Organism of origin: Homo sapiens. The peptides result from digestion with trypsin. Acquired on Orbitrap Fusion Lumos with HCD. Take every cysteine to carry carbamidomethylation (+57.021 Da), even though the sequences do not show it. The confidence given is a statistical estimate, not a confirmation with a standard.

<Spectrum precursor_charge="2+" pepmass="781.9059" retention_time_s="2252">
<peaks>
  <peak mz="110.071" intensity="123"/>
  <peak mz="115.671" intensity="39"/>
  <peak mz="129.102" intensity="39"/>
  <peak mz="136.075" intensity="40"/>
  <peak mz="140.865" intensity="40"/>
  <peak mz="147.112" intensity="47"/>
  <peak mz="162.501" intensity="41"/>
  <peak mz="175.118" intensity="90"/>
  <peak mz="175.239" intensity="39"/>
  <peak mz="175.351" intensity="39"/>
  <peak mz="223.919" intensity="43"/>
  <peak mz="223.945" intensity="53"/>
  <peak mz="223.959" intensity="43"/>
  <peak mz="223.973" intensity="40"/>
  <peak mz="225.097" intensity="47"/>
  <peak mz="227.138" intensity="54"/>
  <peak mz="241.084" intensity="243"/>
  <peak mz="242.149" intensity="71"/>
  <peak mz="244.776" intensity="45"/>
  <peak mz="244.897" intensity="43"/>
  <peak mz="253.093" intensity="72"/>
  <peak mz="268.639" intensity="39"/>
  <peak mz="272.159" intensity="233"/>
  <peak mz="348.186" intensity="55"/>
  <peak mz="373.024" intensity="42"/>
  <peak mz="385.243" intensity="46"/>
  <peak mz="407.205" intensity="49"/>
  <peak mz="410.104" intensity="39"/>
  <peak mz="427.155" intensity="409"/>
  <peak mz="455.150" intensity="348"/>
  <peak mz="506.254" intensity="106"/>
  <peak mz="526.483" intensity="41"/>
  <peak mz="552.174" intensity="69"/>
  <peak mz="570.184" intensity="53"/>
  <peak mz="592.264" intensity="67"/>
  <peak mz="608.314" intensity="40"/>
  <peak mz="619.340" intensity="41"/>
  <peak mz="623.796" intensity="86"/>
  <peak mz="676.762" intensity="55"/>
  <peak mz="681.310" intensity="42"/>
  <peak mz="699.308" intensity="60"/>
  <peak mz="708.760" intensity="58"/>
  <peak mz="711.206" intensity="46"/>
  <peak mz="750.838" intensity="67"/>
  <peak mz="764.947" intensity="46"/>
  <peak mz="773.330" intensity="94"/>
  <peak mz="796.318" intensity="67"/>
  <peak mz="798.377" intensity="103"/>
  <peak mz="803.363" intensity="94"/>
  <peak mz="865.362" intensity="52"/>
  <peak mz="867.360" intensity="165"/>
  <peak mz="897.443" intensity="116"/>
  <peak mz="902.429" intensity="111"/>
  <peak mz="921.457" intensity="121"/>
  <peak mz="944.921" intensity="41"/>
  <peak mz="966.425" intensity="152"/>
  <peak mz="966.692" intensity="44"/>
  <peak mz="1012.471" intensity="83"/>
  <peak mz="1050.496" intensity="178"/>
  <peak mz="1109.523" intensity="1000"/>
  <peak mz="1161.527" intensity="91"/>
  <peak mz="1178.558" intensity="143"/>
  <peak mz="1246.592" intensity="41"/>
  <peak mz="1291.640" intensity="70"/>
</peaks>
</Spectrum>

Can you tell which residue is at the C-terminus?
K, that is, lysine.

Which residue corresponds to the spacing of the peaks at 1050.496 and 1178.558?
Gap of 128.062 observed, consistent with residue mass 128.059 for glutamine (Q).

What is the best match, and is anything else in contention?
SAILQENSTLSASNK
Reliability: 99%

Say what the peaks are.
y1 147.112; y3 348.186; y5 506.254; y6 619.340; y9 921.457; y10 1050.496; y11 1178.558; y12 1291.640; b3 272.159; b4 385.243; y1-H2O 129.102; y11-NH3 1161.527

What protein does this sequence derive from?
Ubiquitin carboxyl-terminal hydrolase 3 (USP3, Q9Y6I4), residues 286 to 300.

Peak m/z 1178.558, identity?
m/z 1178.558 is due to y11, that is, the last 11 residues (QENSTLSASNK), charge 1+.

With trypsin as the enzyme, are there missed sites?
No.